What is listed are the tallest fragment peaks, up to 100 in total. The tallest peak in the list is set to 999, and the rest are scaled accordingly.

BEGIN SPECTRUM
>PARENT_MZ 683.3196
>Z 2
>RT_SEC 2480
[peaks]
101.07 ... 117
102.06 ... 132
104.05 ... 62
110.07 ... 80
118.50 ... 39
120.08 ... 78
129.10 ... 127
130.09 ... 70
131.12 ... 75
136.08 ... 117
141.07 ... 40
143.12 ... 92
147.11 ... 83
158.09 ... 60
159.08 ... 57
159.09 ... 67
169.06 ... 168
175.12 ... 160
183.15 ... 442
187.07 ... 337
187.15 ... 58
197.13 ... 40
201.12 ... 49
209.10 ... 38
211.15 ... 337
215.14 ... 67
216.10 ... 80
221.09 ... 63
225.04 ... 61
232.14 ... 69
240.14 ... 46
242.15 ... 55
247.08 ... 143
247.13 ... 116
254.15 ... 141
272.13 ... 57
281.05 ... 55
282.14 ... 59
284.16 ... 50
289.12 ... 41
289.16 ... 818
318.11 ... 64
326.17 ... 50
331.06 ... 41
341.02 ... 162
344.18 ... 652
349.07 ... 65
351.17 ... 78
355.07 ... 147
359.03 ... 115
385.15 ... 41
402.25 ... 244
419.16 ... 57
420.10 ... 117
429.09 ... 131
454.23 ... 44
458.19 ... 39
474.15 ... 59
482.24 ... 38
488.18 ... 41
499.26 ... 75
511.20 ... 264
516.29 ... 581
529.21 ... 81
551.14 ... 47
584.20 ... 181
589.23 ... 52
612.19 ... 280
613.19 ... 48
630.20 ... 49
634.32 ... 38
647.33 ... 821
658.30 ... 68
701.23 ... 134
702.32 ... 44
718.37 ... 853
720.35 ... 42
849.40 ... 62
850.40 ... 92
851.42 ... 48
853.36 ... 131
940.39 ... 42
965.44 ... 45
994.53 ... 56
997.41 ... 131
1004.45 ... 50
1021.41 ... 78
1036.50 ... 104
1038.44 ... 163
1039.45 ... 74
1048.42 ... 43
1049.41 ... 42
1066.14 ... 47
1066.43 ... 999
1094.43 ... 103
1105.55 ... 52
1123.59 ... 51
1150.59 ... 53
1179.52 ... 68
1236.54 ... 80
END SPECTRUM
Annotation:
| m/z | ion |
|---|---|
| 247.13 | y2 +LD |
| 344.18 | y3 +P |
| 247.08 | b2 +MD |
| 318.11 | b3 +A |
| 419.16 | b4 +T |
| 326.17 | y3-H2O |
| 454.23 | y4-H2O |
| 488.18 | b5-H2O |
| 589.23 | b6-H2O |
| 702.32 | b7-H2O |
| 1004.45 | b10-H2O |
| 101.07 | immonium Q |
| 104.05 | immonium M |
Best match: MDATSTLSSQPLD, probability 0.90
Mods: none; Elemental formula: C55H92N14O24S; Mass error: +8.6 ppm; Matched intensity: 11%; Observed mass: 1364.625 Da

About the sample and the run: Origin (species): Saccharomyces cerevisiae. The sample: material: mitochondria; genotype: wild type; method: Orbitrap Exploris 480, DDA positive mode. Proteolysis was carried out with trypsin. Fragmentation mode: HCD.